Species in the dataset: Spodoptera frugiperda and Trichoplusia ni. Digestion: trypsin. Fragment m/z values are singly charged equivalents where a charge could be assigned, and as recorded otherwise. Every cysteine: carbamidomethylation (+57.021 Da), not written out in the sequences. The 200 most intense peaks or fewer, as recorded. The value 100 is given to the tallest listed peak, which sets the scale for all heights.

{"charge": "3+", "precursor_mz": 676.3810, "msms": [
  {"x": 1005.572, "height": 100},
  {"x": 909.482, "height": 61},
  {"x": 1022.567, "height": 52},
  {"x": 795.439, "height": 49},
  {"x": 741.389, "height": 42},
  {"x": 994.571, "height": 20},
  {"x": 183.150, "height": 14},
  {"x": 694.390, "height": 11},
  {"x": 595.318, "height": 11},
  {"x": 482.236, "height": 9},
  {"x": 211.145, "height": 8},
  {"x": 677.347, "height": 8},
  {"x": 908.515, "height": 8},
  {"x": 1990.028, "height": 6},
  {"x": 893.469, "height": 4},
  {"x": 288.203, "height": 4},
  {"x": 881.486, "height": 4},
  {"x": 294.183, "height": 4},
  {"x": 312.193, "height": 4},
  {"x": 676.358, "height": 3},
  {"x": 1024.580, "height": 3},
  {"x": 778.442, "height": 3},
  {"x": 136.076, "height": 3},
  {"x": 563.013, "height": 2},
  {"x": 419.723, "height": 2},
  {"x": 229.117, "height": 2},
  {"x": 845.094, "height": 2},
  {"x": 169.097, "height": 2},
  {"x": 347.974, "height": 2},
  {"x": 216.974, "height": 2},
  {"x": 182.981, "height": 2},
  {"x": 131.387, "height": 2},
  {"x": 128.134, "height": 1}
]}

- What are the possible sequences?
  RLDQLDPALPITVLYGSR (confident)

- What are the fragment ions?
  482.236 (y4), 595.318 (y5), 694.390 (y6), 795.439 (y7), 908.515 (y8), 1005.572 (y9), 741.389 (b6), 419.723 (b7²⁺), 909.482 (b8), 1022.567 (b9), 881.486 (a8), 994.571 (a9), 169.097 (PA internal), 183.150 (LP-CO internal), 211.145 (LP internal), 229.117 (LD internal), 294.183 (PIT-H2O internal), 312.193 (PIT internal), 136.076 (imm Y)

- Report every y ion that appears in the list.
  y4, y5, y6, y7, y8 and y9.

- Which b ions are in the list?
  b6, b7, b8 and b9.

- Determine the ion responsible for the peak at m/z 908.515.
  m/z 908.515: y8, the last 8 residues (ITVLYGSR), charge 1+.